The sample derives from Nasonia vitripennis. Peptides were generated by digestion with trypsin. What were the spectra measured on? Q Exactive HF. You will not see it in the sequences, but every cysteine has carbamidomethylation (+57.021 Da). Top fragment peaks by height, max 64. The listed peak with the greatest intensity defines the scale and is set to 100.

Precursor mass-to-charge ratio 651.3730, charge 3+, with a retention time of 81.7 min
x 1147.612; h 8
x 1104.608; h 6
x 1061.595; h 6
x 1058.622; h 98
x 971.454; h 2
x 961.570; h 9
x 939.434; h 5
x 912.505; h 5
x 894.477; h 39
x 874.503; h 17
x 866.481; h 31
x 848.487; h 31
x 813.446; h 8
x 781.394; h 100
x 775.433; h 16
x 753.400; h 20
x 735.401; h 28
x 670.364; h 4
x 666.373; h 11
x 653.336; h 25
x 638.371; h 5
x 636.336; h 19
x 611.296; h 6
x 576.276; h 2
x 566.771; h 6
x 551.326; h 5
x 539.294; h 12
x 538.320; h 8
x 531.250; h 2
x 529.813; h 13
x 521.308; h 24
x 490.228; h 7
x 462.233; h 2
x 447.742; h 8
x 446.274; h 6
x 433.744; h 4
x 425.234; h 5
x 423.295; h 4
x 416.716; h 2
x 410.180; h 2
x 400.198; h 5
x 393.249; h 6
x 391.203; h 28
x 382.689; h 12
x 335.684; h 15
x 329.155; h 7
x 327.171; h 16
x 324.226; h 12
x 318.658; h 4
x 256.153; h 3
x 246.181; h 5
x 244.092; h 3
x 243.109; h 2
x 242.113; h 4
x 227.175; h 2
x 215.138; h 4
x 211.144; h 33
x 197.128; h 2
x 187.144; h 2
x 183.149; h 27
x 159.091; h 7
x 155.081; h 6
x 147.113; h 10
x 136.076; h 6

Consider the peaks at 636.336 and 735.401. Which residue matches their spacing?
A residue mass of 99.068, that of valine (V), matches the observed gap of 99.065.

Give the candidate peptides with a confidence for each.
DGRPLNQIPLIVDGAFVK
Probability: 0.99

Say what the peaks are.
147.113 [y1 +K], 246.181 [y2 +V], 393.249 [y3 +F], 197.128 [y3²⁺], 521.308 [y5 +GA], 636.336 [y6 +D], 735.401 [y7 +V], 848.487 [y8 +I], 961.570 [y9 +L], 1058.622 [y10 +P], 529.813 [y10²⁺], 329.155 [b3 +DGR], 539.294 [b5 +PL], 653.336 [b6 +N], 327.171 [b6²⁺], 781.394 [b7 +Q], 391.203 [b7²⁺], 894.477 [b8 +I], 447.742 [b8²⁺], 1104.608 [b10 +PL], 446.274 [y4-H2O], 318.658 [b6-NH3²⁺], 382.689 [b7-NH3²⁺], 753.400 [a7], 866.481 [a8], 183.149 [internal-PL-CO], 211.144 [internal-PL], 227.175 [internal-LI], 243.109 [internal-NQ], 244.092 [internal-DGA], 324.226 [internal-IPL], 423.295 [internal-PLIV], 538.320 [internal-PLIVD]

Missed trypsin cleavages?
No, none.

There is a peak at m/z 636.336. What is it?
Assignment for m/z 636.336: y6, i.e. the last 6 residues (DGAFVK), charge 1+.

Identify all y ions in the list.
y1, y2, y3, y5, y6, y7, y8, y9 and y10.

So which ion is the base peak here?
The peak at m/z 781.394 is b7: the first 7 residues (DGRPLNQ), charge 1+.